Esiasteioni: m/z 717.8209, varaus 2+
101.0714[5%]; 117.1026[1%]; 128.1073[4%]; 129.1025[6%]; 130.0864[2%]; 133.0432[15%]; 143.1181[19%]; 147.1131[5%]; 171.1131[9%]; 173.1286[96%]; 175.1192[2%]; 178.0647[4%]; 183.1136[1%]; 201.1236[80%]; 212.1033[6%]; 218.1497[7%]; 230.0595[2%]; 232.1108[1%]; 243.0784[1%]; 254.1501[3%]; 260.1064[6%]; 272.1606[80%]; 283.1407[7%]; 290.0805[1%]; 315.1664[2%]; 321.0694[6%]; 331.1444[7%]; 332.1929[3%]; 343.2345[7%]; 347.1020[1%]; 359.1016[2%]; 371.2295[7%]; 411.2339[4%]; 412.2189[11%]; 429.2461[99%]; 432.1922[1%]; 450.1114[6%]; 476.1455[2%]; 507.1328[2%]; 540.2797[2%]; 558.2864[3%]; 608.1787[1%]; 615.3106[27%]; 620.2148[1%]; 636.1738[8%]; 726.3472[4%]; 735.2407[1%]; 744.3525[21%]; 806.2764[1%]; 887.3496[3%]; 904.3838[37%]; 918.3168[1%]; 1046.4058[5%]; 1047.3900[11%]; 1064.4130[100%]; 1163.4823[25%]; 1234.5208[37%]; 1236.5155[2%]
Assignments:
ion	m/z
y9	1064.4130
y4	429.2461
a2	173.1286
b3	272.1606
b2	201.1236
y11	1234.5208
y8	904.3838
y6	615.3106
y10	1163.4823
y7	744.3525
int. VA-CO	143.1181
immonium C(cam)	133.0432
y9-NH3	1047.3900
y4-NH3	412.2189
int. VA	171.1131
int. PNA	283.1407
int. AVC[+57.0215]	331.1444
a4	343.2345
y2	218.1497
b4	371.2295
int. PN	212.1033
y1-H2O	129.1025
int. C[+57.0215]C[+57.0215]	321.0694
int. VC[+57.0215]	260.1064
int. C[+57.0215]C[+57.0215]E	450.1114
y1	147.1131
y9-H2O	1046.4058
y7-H2O	726.3472
y4-H2O	411.2339
y8-NH3	887.3496
y3	332.1929
b3-H2O	254.1501
y5	558.2864
y5-H2O	540.2797
y3-NH3	315.1664
int. C[+57.0215]EGE	476.1455
y1-NH3	130.0864
int. C[+57.0215]C[+57.0215]EG	507.1328
b2-H2O	183.1136
int. C[+57.0215]EG	347.1020
int. VC[+57.0215]-CO	232.1108
int. C[+57.0215]E	290.0805
Best hit: TVAVC[+57.0215]C[+57.0215]EGEPNAK
Match confidence: very high
Molecular formula: C57H95N17O22S2
Theoretical neutral mass: 1433.6279 Da
Matched intensity: 95%
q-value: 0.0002
From protein: 3-methylcrotonyl-CoA carboxylase, putative (Tb08.10K10.840, Q57YQ4)
Organism: Trypanosoma brucei

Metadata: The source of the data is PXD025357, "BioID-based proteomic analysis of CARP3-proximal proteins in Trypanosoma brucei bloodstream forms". Organism of origin: Trypanosoma brucei. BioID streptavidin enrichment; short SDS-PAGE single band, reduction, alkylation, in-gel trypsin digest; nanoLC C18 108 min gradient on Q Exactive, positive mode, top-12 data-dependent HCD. Recorded for this sample: material: cells; time: bloodstream form. The protease used was trypsin. The mass spectrometer used for acquisition was Q Exactive. Multiply charged fragments may be listed at their singly charged m/z, since the data were charge-deconvoluted.